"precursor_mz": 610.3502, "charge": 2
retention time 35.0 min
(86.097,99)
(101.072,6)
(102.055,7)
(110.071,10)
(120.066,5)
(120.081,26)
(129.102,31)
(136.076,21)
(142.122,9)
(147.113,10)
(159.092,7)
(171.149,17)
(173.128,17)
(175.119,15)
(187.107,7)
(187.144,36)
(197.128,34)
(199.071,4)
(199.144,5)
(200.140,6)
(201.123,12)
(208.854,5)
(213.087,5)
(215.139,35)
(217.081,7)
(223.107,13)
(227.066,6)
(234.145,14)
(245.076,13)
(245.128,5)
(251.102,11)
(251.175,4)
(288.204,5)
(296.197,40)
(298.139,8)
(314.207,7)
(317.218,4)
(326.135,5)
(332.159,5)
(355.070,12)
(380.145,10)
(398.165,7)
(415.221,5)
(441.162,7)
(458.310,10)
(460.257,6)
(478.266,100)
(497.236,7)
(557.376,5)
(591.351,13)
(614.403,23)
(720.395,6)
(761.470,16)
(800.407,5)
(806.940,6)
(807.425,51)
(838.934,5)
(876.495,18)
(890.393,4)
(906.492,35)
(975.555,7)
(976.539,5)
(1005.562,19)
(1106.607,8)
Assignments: 147.11 = y1 +K, 234.15 = y2 +S, 478.27 = y4 +PF, 591.35 = y5 +I, 720.40 = y6 +E, 807.43 = y7 +S, 906.49 = y8 +V, 1005.56 = y9 +V, 1106.61 = y10 +T, 215.14 = b2 +IT, 314.21 = b3 +V, 129.10 = y1-H2O, 460.26 = y4-H2O, 197.13 = b2-H2O, 296.20 = b3-H2O, 187.14 = a2, 171.15 = internal-VV-CO, 173.13 = internal-TV-CO, 187.11 = internal-VS, 199.07 = internal-SE-H2O, 199.14 = internal-VV, 201.12 = internal-TV, 217.08 = internal-SE, 245.13 = internal-PF, 332.16 = internal-PFS, 415.22 = internal-VVSE, 86.10 = immonium L/I, 102.06 = immonium E, 120.08 = immonium F
Sequence: ITVVSEIPFSK 99%
Modified residues: none
Elemental formula: C57H94N12O17
Mass error: -0.1 ppm
Bond coverage: 9 of 10
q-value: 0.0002
Neutral mass: 1218.686 Da
Residues whose order the peaks leave open: P8-F9

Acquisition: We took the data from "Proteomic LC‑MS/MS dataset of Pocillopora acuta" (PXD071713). Derived from Pocillopora acuta. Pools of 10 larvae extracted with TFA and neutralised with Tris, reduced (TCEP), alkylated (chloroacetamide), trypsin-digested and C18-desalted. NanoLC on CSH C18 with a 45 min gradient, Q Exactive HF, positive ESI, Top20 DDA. The sample: material: whole larvae (pool of 10); time: stage 4 settler. Protease for the digest: trypsin. The mass spectrometer used was Q Exactive HF, with HCD as the fragmentation method.